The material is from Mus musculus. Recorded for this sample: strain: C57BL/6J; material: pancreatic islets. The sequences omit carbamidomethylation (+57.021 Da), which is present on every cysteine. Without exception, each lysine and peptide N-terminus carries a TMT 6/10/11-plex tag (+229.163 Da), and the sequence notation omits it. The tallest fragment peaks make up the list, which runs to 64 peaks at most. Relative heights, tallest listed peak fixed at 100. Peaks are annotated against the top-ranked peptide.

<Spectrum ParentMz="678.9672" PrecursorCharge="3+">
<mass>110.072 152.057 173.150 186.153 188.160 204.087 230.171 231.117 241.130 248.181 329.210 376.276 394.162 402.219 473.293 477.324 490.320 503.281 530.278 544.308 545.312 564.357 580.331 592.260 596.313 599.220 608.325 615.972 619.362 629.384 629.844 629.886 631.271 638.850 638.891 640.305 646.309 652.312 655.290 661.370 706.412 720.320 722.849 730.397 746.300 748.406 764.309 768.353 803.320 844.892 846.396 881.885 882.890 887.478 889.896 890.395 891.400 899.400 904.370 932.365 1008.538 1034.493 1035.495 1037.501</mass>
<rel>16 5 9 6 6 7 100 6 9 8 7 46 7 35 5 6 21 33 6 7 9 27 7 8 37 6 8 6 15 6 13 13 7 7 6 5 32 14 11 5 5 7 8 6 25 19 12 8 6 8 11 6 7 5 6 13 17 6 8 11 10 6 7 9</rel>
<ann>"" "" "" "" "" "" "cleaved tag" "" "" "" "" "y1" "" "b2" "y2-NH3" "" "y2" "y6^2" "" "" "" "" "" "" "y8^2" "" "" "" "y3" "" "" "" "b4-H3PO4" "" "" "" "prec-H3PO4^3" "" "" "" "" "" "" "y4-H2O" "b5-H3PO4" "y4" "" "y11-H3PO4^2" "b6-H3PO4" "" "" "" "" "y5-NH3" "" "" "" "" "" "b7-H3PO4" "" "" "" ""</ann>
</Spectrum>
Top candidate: GDCS[Phospho]DGETREENK (prob. 0.99)
Mods: phosphorylation on S4
Theoretical neutral mass: 2033.8767 Da
Precursor error: +1.5 ppm
Bond coverage: 7 of 12
Source protein: Zinc finger protein 655 (Znf655, Q9CZP3)
Position in protein: 77-89
Measured neutral mass: 2033.880 Da